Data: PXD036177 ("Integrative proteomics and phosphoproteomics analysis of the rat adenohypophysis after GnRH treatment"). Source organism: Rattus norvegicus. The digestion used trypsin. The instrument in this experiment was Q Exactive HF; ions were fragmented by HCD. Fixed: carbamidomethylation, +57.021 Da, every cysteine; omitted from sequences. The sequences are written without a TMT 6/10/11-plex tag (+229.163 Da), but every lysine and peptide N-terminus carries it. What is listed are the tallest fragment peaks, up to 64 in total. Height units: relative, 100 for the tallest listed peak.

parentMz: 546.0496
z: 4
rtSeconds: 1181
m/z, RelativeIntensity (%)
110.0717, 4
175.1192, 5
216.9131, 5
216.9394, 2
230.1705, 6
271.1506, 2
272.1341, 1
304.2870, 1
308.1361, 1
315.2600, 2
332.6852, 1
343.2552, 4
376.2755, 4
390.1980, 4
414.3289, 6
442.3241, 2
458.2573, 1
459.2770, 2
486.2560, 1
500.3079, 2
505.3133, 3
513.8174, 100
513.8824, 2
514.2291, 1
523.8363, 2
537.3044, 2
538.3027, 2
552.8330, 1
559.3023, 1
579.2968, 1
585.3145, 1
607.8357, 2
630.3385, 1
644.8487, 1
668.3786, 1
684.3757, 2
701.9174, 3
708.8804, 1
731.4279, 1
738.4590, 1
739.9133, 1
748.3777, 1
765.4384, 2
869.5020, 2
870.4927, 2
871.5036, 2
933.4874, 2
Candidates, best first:
* NNTAADDKQPYEK	strong, 90%
Chemical formula: C86[13C]12H156N21[15N]3O31 | Theoretical neutral mass: 2180.1682 Da | Precursor mass error: +0.5 ppm | Matched intensity: 11% | Bond coverage: 8 of 12 | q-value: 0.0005 | Precursor neutral mass: 2180.169 Da
Identified fragments: y1 376.28, y2 505.31, y3 668.38, y4 765.44, b2 458.26, b3 559.30, b4 630.34, b8²⁺ 644.85, b9²⁺ 708.88, tag ion 230.17